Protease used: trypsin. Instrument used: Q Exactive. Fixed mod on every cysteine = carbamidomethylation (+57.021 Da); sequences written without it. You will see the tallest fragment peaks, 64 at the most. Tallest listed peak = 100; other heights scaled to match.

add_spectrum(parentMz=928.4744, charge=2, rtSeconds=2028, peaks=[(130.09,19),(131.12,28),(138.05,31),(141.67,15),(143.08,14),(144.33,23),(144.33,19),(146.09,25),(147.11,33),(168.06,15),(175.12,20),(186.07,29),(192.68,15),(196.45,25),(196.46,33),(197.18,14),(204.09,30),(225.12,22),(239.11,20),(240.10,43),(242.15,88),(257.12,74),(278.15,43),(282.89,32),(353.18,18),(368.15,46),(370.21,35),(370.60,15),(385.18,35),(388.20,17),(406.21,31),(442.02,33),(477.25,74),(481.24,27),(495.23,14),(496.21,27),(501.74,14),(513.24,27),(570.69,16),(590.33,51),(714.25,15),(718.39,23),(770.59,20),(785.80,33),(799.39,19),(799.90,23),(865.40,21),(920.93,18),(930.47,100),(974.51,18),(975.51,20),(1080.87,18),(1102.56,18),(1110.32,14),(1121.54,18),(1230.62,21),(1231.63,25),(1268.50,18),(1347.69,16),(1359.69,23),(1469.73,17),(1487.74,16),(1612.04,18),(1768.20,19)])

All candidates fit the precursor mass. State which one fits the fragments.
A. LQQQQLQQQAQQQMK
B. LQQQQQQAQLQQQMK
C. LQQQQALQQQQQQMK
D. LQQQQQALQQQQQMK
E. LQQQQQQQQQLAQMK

E, peptide LQQQQQQQQQLAQMK. Match counts for b and y ions: 6 for A, 8 for B, 6 for C, 7 for D and 11 for E.

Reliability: secure, 99%
Peak labels: 130.09 -> y1-17, 147.11 -> y1, 225.12 -> b2-17, 242.15 -> b2, 278.15 -> y2, 353.18 -> b3-17, 370.21 -> b3, 385.18 -> int QQQ, 388.20 -> y3-18, 406.21 -> y3, 477.25 -> y4, 481.24 -> b4-17, 513.24 -> int QQQQ, 590.33 -> y5, 718.39 -> y6, 974.51 -> y8, 975.51 -> y8 M+1, 1102.56 -> y9, 1121.54 -> b9-17, 1230.62 -> y10, 1231.63 -> y10 M+1